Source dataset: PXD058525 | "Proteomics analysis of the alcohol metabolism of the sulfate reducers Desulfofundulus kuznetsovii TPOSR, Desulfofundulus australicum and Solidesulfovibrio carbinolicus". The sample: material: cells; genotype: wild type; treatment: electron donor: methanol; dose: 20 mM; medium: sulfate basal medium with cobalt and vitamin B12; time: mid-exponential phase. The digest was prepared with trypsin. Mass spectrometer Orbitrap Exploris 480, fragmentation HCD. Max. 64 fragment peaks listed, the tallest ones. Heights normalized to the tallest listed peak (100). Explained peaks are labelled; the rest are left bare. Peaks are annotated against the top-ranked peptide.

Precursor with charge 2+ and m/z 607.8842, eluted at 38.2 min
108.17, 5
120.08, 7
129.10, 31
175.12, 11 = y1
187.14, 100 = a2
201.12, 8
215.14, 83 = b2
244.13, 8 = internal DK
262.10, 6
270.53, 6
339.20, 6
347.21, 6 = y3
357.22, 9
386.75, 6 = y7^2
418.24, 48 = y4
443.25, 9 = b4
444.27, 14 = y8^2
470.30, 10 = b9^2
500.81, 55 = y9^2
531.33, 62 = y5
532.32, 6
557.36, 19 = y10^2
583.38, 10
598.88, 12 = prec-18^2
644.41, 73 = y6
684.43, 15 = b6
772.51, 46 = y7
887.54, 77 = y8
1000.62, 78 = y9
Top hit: TLLDKLIAATR [0.99]
PTMs: none; Calculated monoisotopic mass: 1213.7394 Da; Error: +11.9 ppm; Backbone bonds with an ion: 10 of 10; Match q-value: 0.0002; From protein: Methyl-accepting chemotaxis protein (C3Y92_08820, A0A4P6HJM6); Protein positions: 207-217; Observed mass: 1213.754 Da; Stretches of unproven order: none